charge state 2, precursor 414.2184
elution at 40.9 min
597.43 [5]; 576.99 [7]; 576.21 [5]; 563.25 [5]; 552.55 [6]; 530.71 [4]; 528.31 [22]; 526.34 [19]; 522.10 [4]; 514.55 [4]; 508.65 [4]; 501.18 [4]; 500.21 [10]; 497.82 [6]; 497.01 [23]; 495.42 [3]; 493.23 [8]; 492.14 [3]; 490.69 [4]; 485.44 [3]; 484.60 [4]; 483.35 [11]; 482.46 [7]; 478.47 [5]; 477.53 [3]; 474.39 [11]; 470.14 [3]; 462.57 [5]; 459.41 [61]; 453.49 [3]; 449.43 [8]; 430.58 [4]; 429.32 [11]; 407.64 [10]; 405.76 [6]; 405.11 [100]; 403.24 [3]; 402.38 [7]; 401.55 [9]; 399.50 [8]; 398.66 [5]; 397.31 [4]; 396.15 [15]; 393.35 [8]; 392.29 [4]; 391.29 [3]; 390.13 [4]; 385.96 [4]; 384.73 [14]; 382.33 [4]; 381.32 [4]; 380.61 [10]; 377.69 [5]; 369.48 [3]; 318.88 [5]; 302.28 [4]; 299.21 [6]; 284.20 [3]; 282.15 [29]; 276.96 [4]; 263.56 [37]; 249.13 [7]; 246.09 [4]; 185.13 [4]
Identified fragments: [(185.13, "y1"), (282.15, "y2"), (429.32, "y3"), (526.34, "y4"), (263.56, "y4^2"), (597.43, "y5"), (302.28, "b3"), (284.20, "b3-H2O"), (381.32, "b4-H2O"), (528.31, "b5-H2O"), (405.11, "parent-H2O^2")]
Best candidate: ETAPFPR(+10) (secure)
Modifications: a heavy SILAC label on R7
Error: +1.2 ppm
Share of listed intensity explained: 39%
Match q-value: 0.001
From protein: Asparagine--tRNA ligase (asnS, A6QH05)
Residues: 417-423
Organism: Staphylococcus aureus

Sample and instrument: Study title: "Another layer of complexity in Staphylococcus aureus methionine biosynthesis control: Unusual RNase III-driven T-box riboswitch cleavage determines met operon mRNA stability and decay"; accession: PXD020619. The sample derives from Staphylococcus aureus subsp. aureus str. Newman. Digestion: trypsin. Fragmentation by CID. MS2 resolution: low (0.5 m/z tolerance).